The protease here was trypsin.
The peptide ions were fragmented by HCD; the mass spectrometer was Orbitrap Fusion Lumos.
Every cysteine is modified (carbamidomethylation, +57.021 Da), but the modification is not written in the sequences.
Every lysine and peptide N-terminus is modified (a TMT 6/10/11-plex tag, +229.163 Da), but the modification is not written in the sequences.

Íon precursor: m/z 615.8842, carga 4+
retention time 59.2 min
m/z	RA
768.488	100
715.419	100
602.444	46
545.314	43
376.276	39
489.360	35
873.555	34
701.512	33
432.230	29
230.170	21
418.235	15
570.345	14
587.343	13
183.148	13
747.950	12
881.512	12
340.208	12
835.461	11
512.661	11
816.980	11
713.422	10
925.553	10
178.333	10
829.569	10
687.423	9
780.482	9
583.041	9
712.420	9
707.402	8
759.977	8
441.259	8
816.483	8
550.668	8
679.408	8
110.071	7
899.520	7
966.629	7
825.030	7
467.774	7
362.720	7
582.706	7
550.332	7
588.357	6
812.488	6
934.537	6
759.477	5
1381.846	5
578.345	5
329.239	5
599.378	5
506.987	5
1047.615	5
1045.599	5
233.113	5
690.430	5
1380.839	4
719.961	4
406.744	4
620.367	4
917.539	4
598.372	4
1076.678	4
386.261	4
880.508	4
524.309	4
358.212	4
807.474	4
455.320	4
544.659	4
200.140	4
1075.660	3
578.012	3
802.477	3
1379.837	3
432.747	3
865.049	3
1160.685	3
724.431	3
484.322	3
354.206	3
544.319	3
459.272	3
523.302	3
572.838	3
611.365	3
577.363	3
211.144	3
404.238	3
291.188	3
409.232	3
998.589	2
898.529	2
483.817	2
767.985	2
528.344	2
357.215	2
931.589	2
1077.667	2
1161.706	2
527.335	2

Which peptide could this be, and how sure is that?
SDIAVPIPKDHQVLIK
Posterior probability: 99%

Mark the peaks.
376.276 is y1+; 489.360 is y2+; 602.444 is y3+; 701.512 is y4+; 829.569 is y5+; 966.629 is y6+; 483.817 is y6++; 719.961 is y8++; 768.488 is y9++; 512.661 is y9+++; 825.030 is y10++; 873.555 is y11++; 582.706 is y11+++; 432.230 is b2+; 545.314 is b3+; 715.419 is b5+; 925.553 is b7+; 690.430 is b9++; 747.950 is b10++; 816.483 is b11++; 544.659 is b11+++; 880.508 is b12++; 587.343 is b12+++; 620.367 is b13+++; 759.477 is y9-H2O++; 759.977 is y9-NH3++; 865.049 is y11-NH3++; 807.474 is b11-H2O++; 404.238 is a2+; 687.423 is a5+; 183.148 is int. PI-CO; 211.144 is int. PI; 455.320 is int. PK; 570.345 is int. PKD; 707.402 is int. PKDH; 780.482 is int. PIPKD; 835.461 is int. PKDHQ; 917.539 is int. PIPKDH; 110.071 is immonium H; 230.170 is cleaved tag; 583.041 is y11+++ isotope; 816.980 is b11++ isotope

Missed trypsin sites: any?
Missed cleavage count: 1; located after K9.

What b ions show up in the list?
b2, b3, b5, b7, b9, b10, b11, b12 and b13.